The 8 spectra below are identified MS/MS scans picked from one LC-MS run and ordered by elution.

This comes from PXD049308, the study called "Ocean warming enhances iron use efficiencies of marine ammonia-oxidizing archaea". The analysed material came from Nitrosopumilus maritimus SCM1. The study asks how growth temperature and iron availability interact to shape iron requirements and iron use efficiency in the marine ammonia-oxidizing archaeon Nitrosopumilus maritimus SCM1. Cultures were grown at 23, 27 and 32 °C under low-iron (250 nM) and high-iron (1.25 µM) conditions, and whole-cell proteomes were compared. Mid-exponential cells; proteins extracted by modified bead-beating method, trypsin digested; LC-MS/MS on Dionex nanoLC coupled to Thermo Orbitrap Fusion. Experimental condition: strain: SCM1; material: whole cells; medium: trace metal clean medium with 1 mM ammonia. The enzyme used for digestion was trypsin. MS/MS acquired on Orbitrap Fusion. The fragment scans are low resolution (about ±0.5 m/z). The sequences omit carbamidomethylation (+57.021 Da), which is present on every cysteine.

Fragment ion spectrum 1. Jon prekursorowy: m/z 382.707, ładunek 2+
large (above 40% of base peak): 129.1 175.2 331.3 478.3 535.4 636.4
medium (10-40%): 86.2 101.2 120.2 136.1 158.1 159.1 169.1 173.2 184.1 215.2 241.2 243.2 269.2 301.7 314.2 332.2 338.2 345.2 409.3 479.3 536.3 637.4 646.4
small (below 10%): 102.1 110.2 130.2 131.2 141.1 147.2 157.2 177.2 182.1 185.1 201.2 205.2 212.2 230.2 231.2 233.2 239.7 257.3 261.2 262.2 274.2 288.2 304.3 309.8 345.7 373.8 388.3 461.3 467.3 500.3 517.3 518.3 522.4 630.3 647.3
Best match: GATGFGVR
Conf.: confident
Chemical formula: C33H53N11O10
Source protein: Probable cytosol aminopeptidase (pepA, A9A408)
Peak annotations:
101.2 → a2
120.2 → imm F
129.1 → b2
157.2 → y1-18
158.1 → y1-17
175.2 → y1
212.2 → b3-18
230.2 → b3
239.7 → y4^2
257.3 → y2-17
269.2 → b4-18
274.2 → y2
314.2 → y3-17
331.3 → y3
373.8 → p-18^2
461.3 → y4-17
478.3 → y4
479.3 → y4 13C
517.3 → y5-18
518.3 → y5-17
535.4 → y5
536.3 → y5 13C
636.4 → y6
637.4 → y6 13C

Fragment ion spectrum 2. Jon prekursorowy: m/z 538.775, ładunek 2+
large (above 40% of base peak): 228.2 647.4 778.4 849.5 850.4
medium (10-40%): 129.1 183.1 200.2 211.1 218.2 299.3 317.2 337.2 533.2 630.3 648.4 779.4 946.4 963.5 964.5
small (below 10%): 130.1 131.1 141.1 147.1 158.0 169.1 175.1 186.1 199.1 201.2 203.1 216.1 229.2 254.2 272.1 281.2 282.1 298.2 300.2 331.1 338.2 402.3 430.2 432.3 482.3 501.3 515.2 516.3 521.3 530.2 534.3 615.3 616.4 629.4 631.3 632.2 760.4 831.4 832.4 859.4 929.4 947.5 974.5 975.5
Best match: LNAMNTDVAK
Conf.: confident
Chemical formula: C44H77N13O16S
Source protein: Enoyl-CoA hydratase/isomerase (Nmar_1308, A9A2G5)
Peak annotations:
129.1 → y1-18
147.1 → y1
200.2 → a2 or y2-18
211.1 → b2-17
218.2 → y2
228.2 → b2
281.2 → b3-18
282.1 → b3-17
299.3 → b3 or y3-18
317.2 → y3
402.3 → a4
430.2 → b4
432.3 → y4
482.3 → y9^2
533.2 → y5
534.3 → y5 13C
629.4 → y6-18
630.3 → y6-17
631.3 → y6-17 13C
647.4 → y6
648.4 → y6 13C
778.4 → y7
779.4 → y7 13C
832.4 → y8-17
849.5 → y8
850.4 → y8 13C
859.4 → b8
946.4 → y9-17
947.5 → y9-17 13C
963.5 → y9
964.5 → y9 13C

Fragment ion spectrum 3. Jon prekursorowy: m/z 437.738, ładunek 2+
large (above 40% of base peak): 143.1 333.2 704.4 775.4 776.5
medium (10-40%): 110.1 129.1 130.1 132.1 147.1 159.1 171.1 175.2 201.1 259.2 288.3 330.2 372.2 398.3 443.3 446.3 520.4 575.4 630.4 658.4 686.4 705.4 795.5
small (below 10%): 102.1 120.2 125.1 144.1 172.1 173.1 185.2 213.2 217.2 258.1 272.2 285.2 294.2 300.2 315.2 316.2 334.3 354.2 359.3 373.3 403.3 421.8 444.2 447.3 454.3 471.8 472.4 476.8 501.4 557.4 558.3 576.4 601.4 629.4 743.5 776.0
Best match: VAEELWK
Conf.: confident
Chemical formula: C41H63N9O12
Source protein: Prephenate dehydrogenase (Nmar_0545, A9A228)
Peak annotations:
129.1 → y1-18
143.1 → a2
147.1 → y1
159.1 → imm W
171.1 → b2
272.2 → a3
288.3 → y4^2
300.2 → b3
315.2 → y2-18
316.2 → y2-17
333.2 → y2
446.3 → y3
447.3 → y3 13C
557.4 → y4-18
558.3 → y4-17
575.4 → y4
576.4 → y4 13C
686.4 → y5-18
704.4 → y5
705.4 → y5 13C
775.4 → y6

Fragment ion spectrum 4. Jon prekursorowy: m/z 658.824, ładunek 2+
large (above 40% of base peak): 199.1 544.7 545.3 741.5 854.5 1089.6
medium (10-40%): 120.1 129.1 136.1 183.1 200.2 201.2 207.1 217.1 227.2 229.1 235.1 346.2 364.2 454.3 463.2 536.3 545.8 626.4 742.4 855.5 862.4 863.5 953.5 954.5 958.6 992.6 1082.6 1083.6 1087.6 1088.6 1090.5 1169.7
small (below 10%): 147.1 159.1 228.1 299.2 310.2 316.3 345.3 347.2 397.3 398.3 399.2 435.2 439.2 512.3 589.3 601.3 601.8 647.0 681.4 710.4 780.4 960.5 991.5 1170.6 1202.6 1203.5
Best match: FSEVIDTAGSYK
Conf.: confident
Chemical formula: C59H89N13O21
Source protein: Uncharacterized protein (Nmar_1397, A9A3N1)
Peak annotations:
129.1 → y1-18
136.1 → imm Y
147.1 → y1
207.1 → a2
217.1 → b2-18
235.1 → b2
310.2 → y2
346.2 → b3-18
364.2 → b3
397.3 → y3
435.2 → a4
454.3 → y4
463.2 → b4
626.4 → y6
741.5 → y7
742.4 → y7 13C
854.5 → y8
855.5 → y8 13C
863.5 → b8
953.5 → y9
954.5 → y9 13C
1082.6 → y10
1083.6 → y10 13C
1169.7 → y11

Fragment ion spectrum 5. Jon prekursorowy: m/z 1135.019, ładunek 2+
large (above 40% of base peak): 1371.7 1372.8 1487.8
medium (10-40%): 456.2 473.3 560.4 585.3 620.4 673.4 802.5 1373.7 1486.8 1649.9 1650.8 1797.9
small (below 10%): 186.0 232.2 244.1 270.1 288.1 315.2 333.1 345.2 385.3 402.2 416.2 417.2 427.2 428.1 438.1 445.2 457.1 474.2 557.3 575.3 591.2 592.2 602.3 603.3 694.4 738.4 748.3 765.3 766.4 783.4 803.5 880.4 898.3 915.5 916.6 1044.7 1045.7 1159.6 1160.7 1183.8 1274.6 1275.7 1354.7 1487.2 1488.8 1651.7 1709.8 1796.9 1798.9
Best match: GTENAFYDPDDEIELSQLGR
Conf.: confident
Chemical formula: C97H145N25O38
Source protein: Glutamine synthetase (Nmar_1790, A9A3Y6)
Peak annotations:
232.2 → y2
270.1 → b3-18
288.1 → b3
345.2 → y3
385.3 → b4-17
402.2 → b4
456.2 → b5-17
457.1 → b5-17 13C
473.3 → b5 or y4
560.4 → y5
602.3 → b6-18
603.3 → b6-17
620.4 → b6
673.4 → y6
765.3 → b7-18
766.4 → b7-17
783.4 → b7
802.5 → y7
803.5 → y7 13C
880.4 → b8-18
898.3 → b8
915.5 → y8
916.6 → y8 13C
1044.7 → y9
1045.7 → y9 13C
1159.6 → y10
1160.7 → y10 13C
1274.6 → y11
1275.7 → y11 13C
1354.7 → y12-17
1371.7 → y12
1372.8 → y12 13C
1486.8 → y13
1649.9 → y14
1650.8 → y14 13C
1709.8 → b15
1796.9 → y15
1797.9 → y15 13C

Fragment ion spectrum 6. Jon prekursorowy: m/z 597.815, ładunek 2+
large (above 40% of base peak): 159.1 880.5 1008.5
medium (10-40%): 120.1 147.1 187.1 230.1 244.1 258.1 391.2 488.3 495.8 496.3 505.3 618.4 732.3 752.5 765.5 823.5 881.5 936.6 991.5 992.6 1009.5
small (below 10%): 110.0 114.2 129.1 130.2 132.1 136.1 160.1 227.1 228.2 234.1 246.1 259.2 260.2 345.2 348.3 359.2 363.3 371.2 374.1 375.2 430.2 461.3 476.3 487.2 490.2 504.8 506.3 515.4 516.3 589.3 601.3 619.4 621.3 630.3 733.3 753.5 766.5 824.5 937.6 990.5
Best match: SVQDFINMIK
Conf.: confident
Chemical formula: C53H87N13O16S
Source protein: GTP cyclohydrolase III (gch3, A9A632)
Peak annotations:
120.1 → imm F
129.1 → y1-18
130.2 → y1-17
147.1 → y1
159.1 → a2
187.1 → b2
260.2 → y2
391.2 → y3
430.2 → b4
487.2 → y4-18
488.3 → y4-17
495.8 → y8-18^2
504.8 → y8^2
505.3 → y4
506.3 → y4 13C
601.3 → y5-17
618.4 → y5
619.4 → y5 13C
765.5 → y6
766.5 → y6 13C
880.5 → y7
881.5 → y7 13C
990.5 → y8-18
991.5 → y8-17
992.6 → y8-17 13C
1008.5 → y8
1009.5 → y8 13C

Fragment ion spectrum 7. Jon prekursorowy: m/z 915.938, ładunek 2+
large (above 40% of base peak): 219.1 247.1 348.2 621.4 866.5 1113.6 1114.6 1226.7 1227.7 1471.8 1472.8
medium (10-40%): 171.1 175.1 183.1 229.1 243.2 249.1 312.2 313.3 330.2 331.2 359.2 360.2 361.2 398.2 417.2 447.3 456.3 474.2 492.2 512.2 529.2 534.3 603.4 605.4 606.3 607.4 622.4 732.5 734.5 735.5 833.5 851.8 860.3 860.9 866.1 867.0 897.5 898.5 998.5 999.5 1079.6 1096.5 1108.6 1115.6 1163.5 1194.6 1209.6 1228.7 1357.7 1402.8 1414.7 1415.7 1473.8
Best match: DMIGGMLDTYLSSVSNK
Conf.: confident
Chemical formula: C77H127N19O28S2
Source protein: Magnesium transport protein CorA (corA, A9A3H0)
Peak annotations:
219.1 → a2
229.1 → b2-18
243.2 → y2-18
247.1 → b2
330.2 → y3-18
331.2 → y3-17
348.2 → y3
360.2 → b3
417.2 → b4
447.3 → y4
456.3 → b5-18
474.2 → b5
534.3 → y5
603.4 → y6-18
605.4 → b6
606.3 → b6 13C
621.4 → y6
622.4 → y6 13C
734.5 → y7
735.5 → y7 13C
833.5 → b8
897.5 → y8
898.5 → y8 13C
998.5 → y9
999.5 → y9 13C
1079.6 → b10-18
1113.6 → y10
1114.6 → y10 13C
1209.6 → y11-17
1226.7 → y11
1227.7 → y11 13C
1357.7 → y12
1414.7 → y13
1415.7 → y13 13C
1471.8 → y14

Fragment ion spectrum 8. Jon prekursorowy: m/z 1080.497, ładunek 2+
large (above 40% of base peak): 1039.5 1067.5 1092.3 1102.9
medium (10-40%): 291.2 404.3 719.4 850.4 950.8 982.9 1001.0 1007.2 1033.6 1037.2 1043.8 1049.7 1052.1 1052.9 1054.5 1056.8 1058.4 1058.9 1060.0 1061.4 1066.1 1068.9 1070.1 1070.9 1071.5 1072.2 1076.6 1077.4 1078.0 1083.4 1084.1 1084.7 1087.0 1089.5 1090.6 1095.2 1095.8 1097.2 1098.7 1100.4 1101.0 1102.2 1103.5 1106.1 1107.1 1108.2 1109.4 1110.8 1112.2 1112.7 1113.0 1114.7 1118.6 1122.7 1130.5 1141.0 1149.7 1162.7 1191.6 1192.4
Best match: TDLTYDEMNQVMTDVLSGK
Conf.: probable
Chemical formula: C90H146N22O35S2
Source protein: Anthranilate phosphoribosyltransferase (trpD, A9A298)
Peak annotations:
291.2 → y3
404.3 → y4
719.4 → y7
850.4 → y8
1071.5 → p-18^2
1077.4 → y10
1083.4 → b9
1191.6 → y11